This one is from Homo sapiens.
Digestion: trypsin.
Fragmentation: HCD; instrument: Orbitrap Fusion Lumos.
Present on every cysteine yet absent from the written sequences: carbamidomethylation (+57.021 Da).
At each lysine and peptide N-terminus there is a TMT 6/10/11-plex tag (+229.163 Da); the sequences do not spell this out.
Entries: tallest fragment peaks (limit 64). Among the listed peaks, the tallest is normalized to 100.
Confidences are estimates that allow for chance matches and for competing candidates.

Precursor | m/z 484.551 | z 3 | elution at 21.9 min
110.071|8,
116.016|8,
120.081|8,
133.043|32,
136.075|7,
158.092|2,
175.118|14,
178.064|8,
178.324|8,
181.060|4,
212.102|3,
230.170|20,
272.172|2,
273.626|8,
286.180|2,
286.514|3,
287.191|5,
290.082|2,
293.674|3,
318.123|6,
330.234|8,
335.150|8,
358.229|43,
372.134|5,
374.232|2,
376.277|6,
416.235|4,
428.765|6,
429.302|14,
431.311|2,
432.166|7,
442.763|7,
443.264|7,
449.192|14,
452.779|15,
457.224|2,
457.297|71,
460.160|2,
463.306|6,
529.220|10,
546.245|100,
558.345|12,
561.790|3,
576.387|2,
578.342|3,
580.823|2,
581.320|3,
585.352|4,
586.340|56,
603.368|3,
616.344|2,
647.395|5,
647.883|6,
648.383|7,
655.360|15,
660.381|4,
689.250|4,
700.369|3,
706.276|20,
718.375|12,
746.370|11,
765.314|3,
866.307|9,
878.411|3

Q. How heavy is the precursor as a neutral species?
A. Neutral mass: 1450.631 Da; formula: (m/z − 1.00728) × 3.

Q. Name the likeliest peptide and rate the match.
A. GAVECCPNCR (confidence 99%)

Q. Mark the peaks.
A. 133.04 imm. C(cam), 158.09 y_1-NH3, 175.12 y_1, 212.10 int PN, 230.17 tag ion, 273.63 y_4++, 287.19 b_1, 290.08 int EC, 318.12 y_2-NH3, 330.23 a_2, 335.15 y_2, 358.23 b_2, 372.13 int CPN, 429.30 a_3, 432.17 y_3-NH3, 449.19 y_3, 457.30 b_3, 529.22 y_4-NH3, 546.25 y_4, 558.35 a_4, 586.34 b_4, 689.25 y_5-NH3, 706.28 y_5, 718.38 a_5, 746.37 b_5, 866.31 y_6

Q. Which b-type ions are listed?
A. b1, b2, b3, b4 and b5.

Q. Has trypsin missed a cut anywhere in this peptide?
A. There are none.

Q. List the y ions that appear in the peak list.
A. y1, y2, y3, y4, y5 and y6.

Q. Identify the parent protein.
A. DnaJ homolog subfamily A member 1 (DNAJA1, P31689), residues 145 to 154.